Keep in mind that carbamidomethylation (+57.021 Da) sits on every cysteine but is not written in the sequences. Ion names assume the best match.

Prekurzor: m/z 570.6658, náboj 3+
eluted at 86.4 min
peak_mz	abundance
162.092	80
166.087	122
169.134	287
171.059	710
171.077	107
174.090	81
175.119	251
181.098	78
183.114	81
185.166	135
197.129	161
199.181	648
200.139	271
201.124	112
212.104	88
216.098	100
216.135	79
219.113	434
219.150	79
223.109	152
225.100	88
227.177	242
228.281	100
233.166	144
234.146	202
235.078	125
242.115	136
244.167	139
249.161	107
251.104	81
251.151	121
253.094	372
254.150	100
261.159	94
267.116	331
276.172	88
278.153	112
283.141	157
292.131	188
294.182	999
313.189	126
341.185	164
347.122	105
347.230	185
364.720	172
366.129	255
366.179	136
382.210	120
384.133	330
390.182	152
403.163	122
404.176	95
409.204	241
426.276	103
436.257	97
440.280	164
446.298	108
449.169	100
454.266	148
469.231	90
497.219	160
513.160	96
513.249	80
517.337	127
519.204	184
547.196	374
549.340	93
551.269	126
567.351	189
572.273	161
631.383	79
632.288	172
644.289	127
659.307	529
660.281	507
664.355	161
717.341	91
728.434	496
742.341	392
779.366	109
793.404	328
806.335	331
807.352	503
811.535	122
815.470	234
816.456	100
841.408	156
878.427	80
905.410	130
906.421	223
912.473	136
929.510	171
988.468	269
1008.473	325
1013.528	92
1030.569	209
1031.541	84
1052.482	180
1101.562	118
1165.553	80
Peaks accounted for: y2 = 234.15; y3 = 347.23; y4 = 446.30; y5 = 517.34; y6 = 631.38; y7 = 728.43; y7 2+ = 364.72; y8 = 815.47; y9 = 929.51; y10 = 1030.57; b2 = 227.18; b6 = 567.35; y2-H2O = 216.14; y9-NH3 = 912.47; y10-NH3 = 1013.53; b6-H2O = 549.34; a2 = 199.18
Candidate: ILSGPVLTNSPNAVLSK - almost certain, 99%
Molecular formula: C76H132N20O24; Error: +1.9 ppm; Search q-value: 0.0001; Neutral mass: 1708.976 Da; Residues whose order the peaks leave open: S3-V6, S16-K17
Likely interfering peptide: YMDHIFVM(ox)SYDFK [z=3] - y2 = 294.18; b4 = 547.20; y4 = 572.27; y5 = 659.31; b5 = 660.28; b6 = 807.35; y7 = 905.41; b7 = 906.42; y8 = 1052.48

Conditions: Source species: Bombyx mori. Conditions of this sample: material: whole animal; time: pupa, day 3 post-pupation; stage: pupa. Digestion: trypsin. MS2 spectra: HCD, acquired on Orbitrap Exploris 480.